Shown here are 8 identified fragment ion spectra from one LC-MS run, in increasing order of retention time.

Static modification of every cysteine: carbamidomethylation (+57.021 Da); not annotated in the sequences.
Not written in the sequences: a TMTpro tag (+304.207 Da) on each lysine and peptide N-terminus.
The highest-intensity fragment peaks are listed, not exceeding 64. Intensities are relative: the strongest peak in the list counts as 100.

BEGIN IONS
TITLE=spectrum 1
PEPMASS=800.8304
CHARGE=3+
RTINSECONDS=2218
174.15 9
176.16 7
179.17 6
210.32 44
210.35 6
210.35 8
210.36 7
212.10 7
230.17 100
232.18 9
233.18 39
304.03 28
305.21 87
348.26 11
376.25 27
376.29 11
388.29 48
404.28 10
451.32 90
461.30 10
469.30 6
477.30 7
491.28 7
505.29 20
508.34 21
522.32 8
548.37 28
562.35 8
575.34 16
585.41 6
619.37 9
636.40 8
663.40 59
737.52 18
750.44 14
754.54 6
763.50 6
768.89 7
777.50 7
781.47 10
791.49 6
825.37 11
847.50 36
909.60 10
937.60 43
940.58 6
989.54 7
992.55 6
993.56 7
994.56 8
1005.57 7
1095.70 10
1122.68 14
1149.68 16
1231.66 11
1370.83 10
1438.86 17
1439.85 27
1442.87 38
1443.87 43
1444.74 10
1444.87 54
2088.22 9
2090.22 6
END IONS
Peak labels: 305.21 tag ion, 451.32 y1, 508.34 y2, 585.41 b2(2+), 619.37 y3-NH3, 636.40 y3, 737.52 b1, 750.44 y4, 777.50 b6(2+), 847.50 y5, 1005.57 y7, 1231.66 y9
Interpretation: KKPEGTPNQGK
Reliability: almost certain
Mass error: +2.1 ppm | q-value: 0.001

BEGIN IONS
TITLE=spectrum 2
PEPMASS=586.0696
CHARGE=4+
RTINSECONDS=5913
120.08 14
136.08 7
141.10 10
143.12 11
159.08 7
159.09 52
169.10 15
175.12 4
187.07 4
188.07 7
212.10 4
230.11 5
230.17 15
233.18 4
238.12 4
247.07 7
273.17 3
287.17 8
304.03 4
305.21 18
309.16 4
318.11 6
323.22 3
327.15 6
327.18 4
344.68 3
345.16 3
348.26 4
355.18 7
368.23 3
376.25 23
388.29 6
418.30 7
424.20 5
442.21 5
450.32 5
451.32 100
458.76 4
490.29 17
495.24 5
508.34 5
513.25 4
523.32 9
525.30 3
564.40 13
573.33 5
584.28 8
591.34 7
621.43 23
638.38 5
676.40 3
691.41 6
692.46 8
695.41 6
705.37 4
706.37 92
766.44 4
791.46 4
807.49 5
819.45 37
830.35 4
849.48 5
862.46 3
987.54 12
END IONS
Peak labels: 141.10 internal PA-CO, 159.08 internal SA, 159.09 imm(W), 169.10 internal PA, 187.07 internal DA, 212.10 internal SAA-H2O, 230.11 internal SAA, 247.07 internal MD, 305.21 tag ion, 318.11 internal AMD, 327.15 internal AWS-H2O, 345.16 internal AWS, 348.26 a1, 355.18 internal PAW, 376.25 b1, 442.21 internal PAWS, 451.32 y1, 490.29 b2, 513.25 internal PAWSA, 564.40 y2, 573.33 b3-H2O, 584.28 internal PAWSAA, 591.34 b3, 621.43 y3, 692.46 y4, 706.37 b4, 791.46 a5, 807.49 y5, 819.45 b5, 987.54 b7
Interpretation: ANTDLPAWSAAMDAGLK isolated at M+1
Reliability: almost certain
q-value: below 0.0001

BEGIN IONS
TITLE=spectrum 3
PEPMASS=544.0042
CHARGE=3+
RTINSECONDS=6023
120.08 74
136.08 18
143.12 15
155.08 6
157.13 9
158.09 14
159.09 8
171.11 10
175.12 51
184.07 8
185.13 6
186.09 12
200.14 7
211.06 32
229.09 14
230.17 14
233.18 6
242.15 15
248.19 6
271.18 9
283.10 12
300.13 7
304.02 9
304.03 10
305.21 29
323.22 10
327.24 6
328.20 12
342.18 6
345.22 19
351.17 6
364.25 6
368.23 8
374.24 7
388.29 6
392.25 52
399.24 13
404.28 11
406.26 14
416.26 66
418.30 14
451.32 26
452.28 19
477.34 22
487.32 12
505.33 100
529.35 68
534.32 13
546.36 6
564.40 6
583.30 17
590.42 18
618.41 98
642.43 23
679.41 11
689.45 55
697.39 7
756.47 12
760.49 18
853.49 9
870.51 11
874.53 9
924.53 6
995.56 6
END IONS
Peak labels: 143.12 internal GL-CO, 157.13 internal LA-CO, 158.09 y1-NH3, 171.11 internal GL, 175.12 y1, 185.13 internal LA, 186.09 internal AN, 229.09 internal NN, 242.15 internal LAG, 271.18 y2-NH3, 300.13 internal ANN, 305.21 tag ion, 328.20 y3-NH3, 342.18 internal NNL, 345.22 y3, 364.25 a1, 392.25 b1, 399.24 y4-NH3, 416.26 y4, 477.34 a2, 487.32 b2-H2O, 505.33 b2, 529.35 y5, 590.42 a3, 618.41 b3, 642.43 y6, 689.45 b4, 756.47 y7, 760.49 b5, 853.49 y8-NH3, 870.51 y8, 874.53 b6, 924.53 y9-NH3, 995.56 y10-NH3
Interpretation: SLLAANNLLAGLR
Reliability: almost certain
Mass error: +0.6 ppm | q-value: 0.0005

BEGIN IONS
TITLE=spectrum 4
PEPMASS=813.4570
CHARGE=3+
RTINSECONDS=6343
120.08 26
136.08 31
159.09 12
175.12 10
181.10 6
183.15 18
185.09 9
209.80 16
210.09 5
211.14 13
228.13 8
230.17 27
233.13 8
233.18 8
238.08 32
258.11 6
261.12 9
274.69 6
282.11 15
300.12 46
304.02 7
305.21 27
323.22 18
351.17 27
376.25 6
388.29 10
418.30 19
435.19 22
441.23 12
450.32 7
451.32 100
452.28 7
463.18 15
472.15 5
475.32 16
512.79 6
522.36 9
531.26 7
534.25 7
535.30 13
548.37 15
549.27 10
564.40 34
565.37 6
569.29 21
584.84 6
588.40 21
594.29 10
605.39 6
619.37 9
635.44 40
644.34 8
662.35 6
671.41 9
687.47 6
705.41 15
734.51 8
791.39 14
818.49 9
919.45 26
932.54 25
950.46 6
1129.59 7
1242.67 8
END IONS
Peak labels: 136.08 imm(Y), 305.21 tag ion, 418.30 b1, 451.32 y1, 535.30 b7(2+), 548.37 a3, 584.84 b8(2+), 671.41 y3, 705.41 b4, 818.49 b5, 932.54 b6
Interpretation: LASELNHVQEVLEGYK isolated at M+1
Reliability: almost certain
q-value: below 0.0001

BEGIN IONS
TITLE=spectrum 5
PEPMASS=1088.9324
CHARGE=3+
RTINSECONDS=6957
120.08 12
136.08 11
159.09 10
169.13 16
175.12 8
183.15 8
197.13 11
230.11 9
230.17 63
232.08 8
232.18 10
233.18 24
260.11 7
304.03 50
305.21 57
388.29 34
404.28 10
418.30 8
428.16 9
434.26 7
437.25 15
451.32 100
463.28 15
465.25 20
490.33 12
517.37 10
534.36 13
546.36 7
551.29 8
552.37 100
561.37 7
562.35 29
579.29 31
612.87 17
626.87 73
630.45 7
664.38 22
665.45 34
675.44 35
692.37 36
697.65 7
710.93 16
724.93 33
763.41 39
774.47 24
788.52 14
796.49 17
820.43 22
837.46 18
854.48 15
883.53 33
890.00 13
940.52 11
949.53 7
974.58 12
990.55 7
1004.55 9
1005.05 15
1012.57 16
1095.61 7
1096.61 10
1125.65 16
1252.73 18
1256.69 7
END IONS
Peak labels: 169.13 internal PV-CO, 197.13 internal PV, 230.11 internal TQ, 232.08 internal CA, 260.11 internal VC, 305.21 tag ion, 437.25 a1, 451.32 y1, 465.25 b1, 490.33 internal GK, 534.36 y2-H2O, 551.29 a2, 552.37 y2, 561.37 internal AGK, 579.29 b2, 626.87 b6(2+), 664.38 a3, 665.45 y3, 692.37 b3, 724.93 b8(2+), 763.41 b4, 774.47 b9(2+), 796.49 y4, 820.43 b5, 854.48 b10(2+), 883.53 y5, 890.00 b11(2+), 940.52 b12(2+), 1004.55 b13(2+), 1005.05 b13(2+) M+1, 1012.57 y6, 1125.65 y7, 1252.73 b6, 1256.69 y8
Interpretation: CNLAGKPVVCATQMLESMITK isolated at M+1
Reliability: almost certain
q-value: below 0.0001

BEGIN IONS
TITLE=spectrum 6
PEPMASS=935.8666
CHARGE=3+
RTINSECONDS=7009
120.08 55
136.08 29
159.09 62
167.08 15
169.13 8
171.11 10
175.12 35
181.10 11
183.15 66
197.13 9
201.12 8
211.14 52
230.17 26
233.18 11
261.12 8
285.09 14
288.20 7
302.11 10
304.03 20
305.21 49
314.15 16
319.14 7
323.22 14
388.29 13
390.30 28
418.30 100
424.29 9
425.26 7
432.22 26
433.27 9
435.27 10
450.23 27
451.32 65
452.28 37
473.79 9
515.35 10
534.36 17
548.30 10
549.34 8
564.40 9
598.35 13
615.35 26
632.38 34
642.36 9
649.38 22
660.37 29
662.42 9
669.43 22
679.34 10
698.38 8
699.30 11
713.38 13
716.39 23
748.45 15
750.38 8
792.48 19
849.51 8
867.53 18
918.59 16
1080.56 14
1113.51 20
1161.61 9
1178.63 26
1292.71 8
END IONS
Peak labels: 120.08 imm(F), 305.21 tag ion, 319.14 internal GNF, 390.30 a1, 418.30 b1, 432.22 internal IGNF, 450.23 internal PPGPT, 451.32 y1, 515.35 b2, 534.36 y2-CH4SO, 598.35 y2, 642.36 internal PIIGNF, 649.38 y3-CH4SO, 669.43 b4, 713.38 y3, 748.45 y4-CH4SO, 849.51 b6-H2O, 867.53 b6
Interpretation: LPPGPTPLPIIGNFFQVDM(ox)K
Reliability: highly likely
Mass error: -0.6 ppm | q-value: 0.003

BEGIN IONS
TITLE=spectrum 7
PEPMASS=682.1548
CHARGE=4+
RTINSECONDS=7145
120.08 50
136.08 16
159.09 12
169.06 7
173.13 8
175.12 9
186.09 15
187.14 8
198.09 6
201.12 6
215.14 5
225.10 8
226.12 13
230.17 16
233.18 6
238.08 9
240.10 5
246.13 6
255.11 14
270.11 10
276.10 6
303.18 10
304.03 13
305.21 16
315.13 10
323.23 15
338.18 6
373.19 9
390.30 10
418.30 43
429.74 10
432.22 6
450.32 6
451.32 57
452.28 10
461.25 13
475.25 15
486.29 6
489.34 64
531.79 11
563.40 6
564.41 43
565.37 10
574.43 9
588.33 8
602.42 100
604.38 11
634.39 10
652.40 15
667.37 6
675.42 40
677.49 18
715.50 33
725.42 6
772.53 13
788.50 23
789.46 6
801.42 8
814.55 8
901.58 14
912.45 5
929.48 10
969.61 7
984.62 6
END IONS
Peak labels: 120.08 imm(F), 136.08 imm(Y), 173.13 internal SL-CO, 186.09 internal GQ, 201.12 internal SL, 225.10 internal SH, 305.21 tag ion, 315.13 internal GQE, 338.18 internal SHL, 390.30 a1, 418.30 b1, 451.32 y1, 489.34 b2, 564.41 y2, 574.43 a3, 602.42 b3, 677.49 y3, 715.50 b4, 772.53 b5, 814.55 y4, 901.58 y5, 969.61 b7-H2O
Interpretation: LALIGQSLFGQEVYSHLLK isolated at M+1
Reliability: almost certain
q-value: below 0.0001

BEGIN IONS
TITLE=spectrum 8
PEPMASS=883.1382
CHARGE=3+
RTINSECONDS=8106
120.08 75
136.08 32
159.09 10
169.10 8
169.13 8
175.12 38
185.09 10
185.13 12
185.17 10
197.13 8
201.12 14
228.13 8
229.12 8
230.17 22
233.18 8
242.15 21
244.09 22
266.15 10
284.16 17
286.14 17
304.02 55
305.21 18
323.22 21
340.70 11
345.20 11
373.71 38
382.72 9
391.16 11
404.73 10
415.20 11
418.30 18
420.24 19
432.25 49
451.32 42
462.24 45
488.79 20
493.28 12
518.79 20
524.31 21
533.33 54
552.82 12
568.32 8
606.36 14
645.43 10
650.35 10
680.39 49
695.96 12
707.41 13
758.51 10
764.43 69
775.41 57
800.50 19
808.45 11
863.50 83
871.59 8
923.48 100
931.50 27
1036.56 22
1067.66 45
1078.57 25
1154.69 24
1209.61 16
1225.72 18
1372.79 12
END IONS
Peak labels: 120.08 imm(F), 175.12 y1, 266.15 internal VPS-H2O, 284.16 internal VPS, 286.14 internal VAD, 305.21 tag ion, 391.16 internal FQD, 415.20 internal PSVM, 420.24 b1, 533.33 b2, 680.39 b3, 775.41 y7, 808.45 b4, 923.48 b5, 931.50 y9, 1036.56 b6, 1078.57 y10
Interpretation: DLFQDLVADVM(ox)FGVPSVMVSR isolated at M+2
Reliability: highly likely
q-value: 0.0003

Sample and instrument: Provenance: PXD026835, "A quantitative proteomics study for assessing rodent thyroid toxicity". The sample was obtained from Rattus norvegicus. Male Wistar rats were fed the direct thyroid toxicant propylthiouracil or the indirect toxicant phenytoin at two doses for 2 or 4 weeks, or 4 weeks plus 2 weeks recovery, with vehicle-diet controls, to study thyroid toxicity by multi-omics. Liver and thyroid proteomes were measured in TMTpro 16-plex mixes, each combining treatment groups, controls and a pooled reference. The runs here are the two fractions of one liver TMT mix. Conditions of this sample: strain: Wistar (RjHan:WI), male; material: liver; fraction: 1. Proteins were cut into peptides with trypsin. MS2 spectra: HCD, acquired on Q Exactive HF.